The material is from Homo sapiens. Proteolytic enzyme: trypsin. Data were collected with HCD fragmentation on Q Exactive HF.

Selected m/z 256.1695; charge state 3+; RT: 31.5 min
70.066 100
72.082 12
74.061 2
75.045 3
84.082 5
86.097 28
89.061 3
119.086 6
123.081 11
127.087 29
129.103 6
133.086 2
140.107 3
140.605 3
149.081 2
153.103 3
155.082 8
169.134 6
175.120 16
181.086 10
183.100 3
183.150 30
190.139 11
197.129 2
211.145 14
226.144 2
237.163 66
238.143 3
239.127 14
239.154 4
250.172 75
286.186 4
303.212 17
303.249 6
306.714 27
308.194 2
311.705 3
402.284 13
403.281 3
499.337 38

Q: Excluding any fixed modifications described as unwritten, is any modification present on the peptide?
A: No modification to report.

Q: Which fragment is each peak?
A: 70.066 [immonium P], 250.172 [y4 2+], 237.163 [y6 3+], 499.337 [y4], 183.150 [internal-PL-CO], 127.087 [a2], 86.097 [immonium L/I], 306.714 [y5 2+], 303.212 [y2], 175.120 [y1], 211.145 [internal-PL], 402.284 [y3], 72.082 [immonium V], 155.082 [b2], 169.134 [internal-PV-CO], 84.082 [immonium K-NH3], 286.186 [y2-NH3], 197.129 [internal-PV]

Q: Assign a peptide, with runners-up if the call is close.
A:
  GPLPVKR (confident)